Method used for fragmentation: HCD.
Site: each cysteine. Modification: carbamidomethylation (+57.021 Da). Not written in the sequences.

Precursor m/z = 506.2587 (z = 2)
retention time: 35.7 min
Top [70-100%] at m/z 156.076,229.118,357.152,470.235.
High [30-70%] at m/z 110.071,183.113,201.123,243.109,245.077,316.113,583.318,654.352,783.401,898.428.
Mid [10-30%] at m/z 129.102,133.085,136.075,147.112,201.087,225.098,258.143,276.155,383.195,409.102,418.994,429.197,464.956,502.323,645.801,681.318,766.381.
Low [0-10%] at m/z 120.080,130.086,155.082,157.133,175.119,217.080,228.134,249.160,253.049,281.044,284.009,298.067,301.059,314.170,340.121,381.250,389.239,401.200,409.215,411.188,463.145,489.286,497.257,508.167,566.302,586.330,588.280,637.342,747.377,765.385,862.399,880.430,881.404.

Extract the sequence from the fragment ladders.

Since the precursor at m/z 506.2587 has charge 2+, its neutral mass is 1010.503 Da.

Start at 19.018 (water plus a proton) and follow the y series from the C-terminus:
y1 156.076: +137.058 = H
y2 243.109: +87.033 = S
y3 357.152: +114.043 = N
y4 470.235: +113.083 = L/I
y5 583.318: +113.083 = L/I
y6 654.352: +71.034 = A
y7 783.401: +129.049 = E
y8 898.428: +115.027 = D
Step from the final y ion to the whole peptide (MH+): 113.08 = L/I

For the b series, read from the N-terminus and start from a proton (1.007):
b2 229.118: +228.111 = perhaps D + L/I, or E + V, or M + P (order unknown)
b4 429.197: +200.079 = perhaps A + E (order unknown)

We match the spectrum to IDEALINSH, calculated mass 1010.503 Da. Caveat: nothing in these steps tells L from I.

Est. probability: 99%
Peak identities:
110.071	immonium H
156.076	y1
201.087	int EA
201.123	a2
217.080	int DE-CO
225.098	y2-H2O
228.134	int IN
229.118	b2
243.109	y2
245.077	int DE
314.170	int EAL
316.113	int DEA
340.121	y3-NH3
357.152	y3
383.195	y7-H2O^2+
401.200	a4
411.188	b4-H2O
429.197	b4
470.235	y4
497.257	prec-H2O^2+
583.318	y5
654.352	y6
765.385	y7-H2O
783.401	y7
881.404	y8-NH3
898.428	y8